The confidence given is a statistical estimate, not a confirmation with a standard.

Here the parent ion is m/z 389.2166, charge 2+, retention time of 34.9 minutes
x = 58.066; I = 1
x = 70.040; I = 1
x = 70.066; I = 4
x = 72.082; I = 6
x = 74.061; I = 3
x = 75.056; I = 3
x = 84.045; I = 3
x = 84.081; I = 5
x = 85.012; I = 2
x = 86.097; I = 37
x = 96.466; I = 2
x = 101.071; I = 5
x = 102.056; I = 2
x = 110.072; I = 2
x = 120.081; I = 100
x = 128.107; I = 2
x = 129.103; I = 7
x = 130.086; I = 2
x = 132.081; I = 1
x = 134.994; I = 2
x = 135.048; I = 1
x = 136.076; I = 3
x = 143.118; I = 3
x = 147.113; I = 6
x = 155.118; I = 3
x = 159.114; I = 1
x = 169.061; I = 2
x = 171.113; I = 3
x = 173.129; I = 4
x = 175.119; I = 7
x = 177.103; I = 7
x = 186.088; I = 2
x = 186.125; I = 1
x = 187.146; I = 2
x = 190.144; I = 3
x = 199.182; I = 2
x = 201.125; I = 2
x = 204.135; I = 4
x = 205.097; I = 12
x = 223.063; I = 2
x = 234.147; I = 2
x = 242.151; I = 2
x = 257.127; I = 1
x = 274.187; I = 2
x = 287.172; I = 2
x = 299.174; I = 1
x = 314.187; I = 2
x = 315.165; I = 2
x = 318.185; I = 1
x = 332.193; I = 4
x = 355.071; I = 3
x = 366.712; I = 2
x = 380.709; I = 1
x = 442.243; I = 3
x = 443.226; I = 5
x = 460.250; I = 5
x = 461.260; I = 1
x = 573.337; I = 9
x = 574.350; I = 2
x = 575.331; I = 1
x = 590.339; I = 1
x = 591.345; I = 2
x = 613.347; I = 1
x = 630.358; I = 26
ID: FGLQQGK
Confidence: 99%
Modified residues: none
Elemental formula: C35H56N10O10
Theoretical neutral mass: 776.4181 Da
Matched intensity: 76%
Backbone bonds with an ion: 6 of 6
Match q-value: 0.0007
Species: Pristionchus pacificus
Measured neutral mass: 776.419 Da
Order taken from the database: none
Fragment annotation:
x = 58.066; I = 1; annotation = none
x = 70.040; I = 1; annotation = none
x = 70.066; I = 4; annotation = none
x = 72.082; I = 6; annotation = none
x = 74.061; I = 3; annotation = none
x = 75.056; I = 3; annotation = none
x = 84.045; I = 3; annotation = imm(Q-NH3)
x = 84.081; I = 5; annotation = imm(K-NH3)
x = 85.012; I = 2; annotation = none
x = 86.097; I = 37; annotation = imm(L/I)
x = 96.466; I = 2; annotation = none
x = 101.071; I = 5; annotation = imm(Q)
x = 102.056; I = 2; annotation = none
x = 110.072; I = 2; annotation = none
x = 120.081; I = 100; annotation = imm(F)
x = 128.107; I = 2; annotation = none
x = 129.103; I = 7; annotation = y1-H2O
x = 130.086; I = 2; annotation = y1-NH3
x = 132.081; I = 1; annotation = none
x = 134.994; I = 2; annotation = none
x = 135.048; I = 1; annotation = none
x = 136.076; I = 3; annotation = none
x = 143.118; I = 3; annotation = internal-GL-CO
x = 147.113; I = 6; annotation = y1
x = 155.118; I = 3; annotation = none
x = 159.114; I = 1; annotation = none
x = 169.061; I = 2; annotation = none
x = 171.113; I = 3; annotation = internal-GL
x = 173.129; I = 4; annotation = none
x = 175.119; I = 7; annotation = none
x = 177.103; I = 7; annotation = a2
x = 186.088; I = 2; annotation = internal-QG
x = 186.125; I = 1; annotation = y2-H2O
x = 187.146; I = 2; annotation = none
x = 190.144; I = 3; annotation = none
x = 199.182; I = 2; annotation = none
x = 201.125; I = 2; annotation = none
x = 204.135; I = 4; annotation = y2
x = 205.097; I = 12; annotation = b2
x = 223.063; I = 2; annotation = none
x = 234.147; I = 2; annotation = none
x = 242.151; I = 2; annotation = internal-LQ
x = 257.127; I = 1; annotation = internal-QQ
x = 274.187; I = 2; annotation = none
x = 287.172; I = 2; annotation = y5^2+
x = 299.174; I = 1; annotation = internal-GLQ
x = 314.187; I = 2; annotation = none
x = 315.165; I = 2; annotation = y3-NH3
x = 318.185; I = 1; annotation = b3
x = 332.193; I = 4; annotation = y3
x = 355.071; I = 3; annotation = none
x = 366.712; I = 2; annotation = none
x = 380.709; I = 1; annotation = none
x = 442.243; I = 3; annotation = y4-H2O
x = 443.226; I = 5; annotation = y4-NH3
x = 460.250; I = 5; annotation = y4
x = 461.260; I = 1; annotation = none
x = 573.337; I = 9; annotation = y5
x = 574.350; I = 2; annotation = none
x = 575.331; I = 1; annotation = none
x = 590.339; I = 1; annotation = none
x = 591.345; I = 2; annotation = none
x = 613.347; I = 1; annotation = none
x = 630.358; I = 26; annotation = y6

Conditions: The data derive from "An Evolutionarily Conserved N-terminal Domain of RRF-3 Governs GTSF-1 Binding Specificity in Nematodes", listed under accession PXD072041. Species in the dataset: Caenorhabditis briggsae and Pristionchus pacificus. Sample details: material: whole animals (gravid adults); genotype: wild type; treatment: IgG control (rabbit IgG); time: adult; extract: immunoprecipitation. Proteolysis: trypsin. The peptide ions were fragmented by HCD; the mass spectrometer was Q Exactive Plus.